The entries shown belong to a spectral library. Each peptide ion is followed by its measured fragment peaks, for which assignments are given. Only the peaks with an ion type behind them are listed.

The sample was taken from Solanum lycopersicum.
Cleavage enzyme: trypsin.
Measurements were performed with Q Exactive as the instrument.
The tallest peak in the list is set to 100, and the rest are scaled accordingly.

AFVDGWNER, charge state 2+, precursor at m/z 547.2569
120.081 100 imm(F)
158.093 3 y1-17
159.092 5 imm(W)
175.119 35 y1
191.118 80 a2
219.113 50 b2
401.177 4 y3-17
661.305 69 y5
759.309 4 y6-17
776.333 76 y6
875.401 58 y7
Est. probability: 0.99

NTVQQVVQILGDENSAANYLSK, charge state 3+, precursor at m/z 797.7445
129.102 41 y1-18
136.076 78 imm(Y)
147.113 34 y1
216.098 38 b2
228.135 27 internal VQ
234.145 27 y2
257.123 23 internal QQ
297.155 21 b3-18
510.294 32 y4
571.280 30 b5
624.333 26 y5
652.341 24 b6-18
670.351 36 b6
695.375 42 y6
766.406 31 y7
769.414 35 b7
880.460 26 b8-17
897.478 35 b8
967.490 31 y9
1268.573 100 y12
Est. probability: 0.99